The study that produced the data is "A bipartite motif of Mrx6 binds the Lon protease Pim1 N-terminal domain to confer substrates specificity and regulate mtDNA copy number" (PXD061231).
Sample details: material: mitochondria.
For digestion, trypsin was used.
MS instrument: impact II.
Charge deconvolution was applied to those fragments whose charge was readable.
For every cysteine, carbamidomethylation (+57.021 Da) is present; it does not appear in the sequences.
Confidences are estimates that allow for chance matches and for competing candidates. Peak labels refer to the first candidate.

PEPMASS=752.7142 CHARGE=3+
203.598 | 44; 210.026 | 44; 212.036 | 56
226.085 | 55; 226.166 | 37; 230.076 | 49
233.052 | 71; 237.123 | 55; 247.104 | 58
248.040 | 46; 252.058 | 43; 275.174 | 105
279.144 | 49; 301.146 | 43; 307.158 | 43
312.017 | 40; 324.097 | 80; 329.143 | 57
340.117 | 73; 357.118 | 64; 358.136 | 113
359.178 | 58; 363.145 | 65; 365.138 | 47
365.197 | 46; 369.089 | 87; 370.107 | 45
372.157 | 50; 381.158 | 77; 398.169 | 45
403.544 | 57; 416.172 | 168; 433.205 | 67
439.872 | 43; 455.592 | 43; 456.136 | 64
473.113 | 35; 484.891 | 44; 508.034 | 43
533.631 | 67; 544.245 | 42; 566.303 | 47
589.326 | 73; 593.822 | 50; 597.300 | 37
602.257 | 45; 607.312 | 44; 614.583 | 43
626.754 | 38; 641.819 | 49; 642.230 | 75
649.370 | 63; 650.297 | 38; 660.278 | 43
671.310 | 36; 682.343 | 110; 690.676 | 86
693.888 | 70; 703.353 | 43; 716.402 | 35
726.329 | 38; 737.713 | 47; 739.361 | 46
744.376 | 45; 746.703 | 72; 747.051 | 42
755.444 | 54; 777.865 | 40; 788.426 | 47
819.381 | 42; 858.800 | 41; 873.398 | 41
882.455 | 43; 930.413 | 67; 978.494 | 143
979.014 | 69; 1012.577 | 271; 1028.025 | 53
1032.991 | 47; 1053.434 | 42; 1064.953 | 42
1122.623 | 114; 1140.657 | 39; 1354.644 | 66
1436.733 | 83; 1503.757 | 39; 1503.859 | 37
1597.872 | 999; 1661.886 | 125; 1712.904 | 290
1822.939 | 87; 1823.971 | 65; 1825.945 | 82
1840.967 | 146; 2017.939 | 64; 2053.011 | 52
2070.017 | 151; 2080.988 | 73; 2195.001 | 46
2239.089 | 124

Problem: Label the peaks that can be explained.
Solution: y2 +QK at 275.17, y5 +NSL at 589.33, y9 at 1012.58, y10 +Q at 1140.66, y12++ +FV at 693.89, y14 +PN at 1597.87, y15 +D at 1712.90, y16 +Q at 1840.97, y17++ +D at 978.49, y18 +N at 2070.02, y18+++ at 690.68, b3 +SVN at 301.15, b4 +D at 416.17, b5 +Q at 544.25, y10-H2O at 1122.62, y16-H2O at 1822.94, y18-NH3 at 2053.01, b4-H2O at 398.17, b6-NH3 at 642.23, p-H2O+++ at 746.70, p-NH3+++ at 747.05, int ND at 230.08, int VND at 329.14, int NDQ at 358.14

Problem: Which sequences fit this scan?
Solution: SVNDQDPNFVQPKPTNSLQK
P(correct): 0.99